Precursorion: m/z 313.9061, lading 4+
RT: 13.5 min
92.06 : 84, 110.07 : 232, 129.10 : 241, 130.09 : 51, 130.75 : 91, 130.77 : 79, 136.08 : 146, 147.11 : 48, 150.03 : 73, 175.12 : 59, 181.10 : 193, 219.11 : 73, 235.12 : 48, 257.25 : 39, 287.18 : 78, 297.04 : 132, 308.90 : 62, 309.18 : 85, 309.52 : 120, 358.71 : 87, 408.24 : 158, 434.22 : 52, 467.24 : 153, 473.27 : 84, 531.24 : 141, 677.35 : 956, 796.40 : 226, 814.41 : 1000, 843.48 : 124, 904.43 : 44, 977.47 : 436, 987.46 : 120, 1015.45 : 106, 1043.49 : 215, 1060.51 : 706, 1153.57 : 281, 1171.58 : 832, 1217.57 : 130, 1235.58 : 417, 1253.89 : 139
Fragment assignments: 175.12 (y1 +R); 434.22 (y3 +MQ); 677.35 (y5 +SR); 814.41 (y6 +H); 977.47 (y7 +Y); 796.40 (y6-H2O); 1060.51 (y8-CH4SO); 531.24 (b8-NH3^2); 110.07 (imm. H); 136.08 (imm. Y)
Candidate: KM(+15.99)YHSRMQR (0.99)
Modifications: oxidation on M2; Share of listed intensity explained: 47%; Cleavages seen: 5 of 8; Source protein: Immediate early response gene 2 protein (IER2, Q9BTL4); Species: Homo sapiens; Measured neutral mass: 1251.595 Da

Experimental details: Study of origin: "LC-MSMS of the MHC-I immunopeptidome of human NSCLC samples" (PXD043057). Source organism: Homo sapiens. Sample conditions: material: lung tumor tissue; clinical group: non-small cell lung carcinoma; extract: MHC class I immunoprecipitation (W6/32), eluted peptides. The peptides were measured without protease digestion. What were the spectra measured on? orbitrap.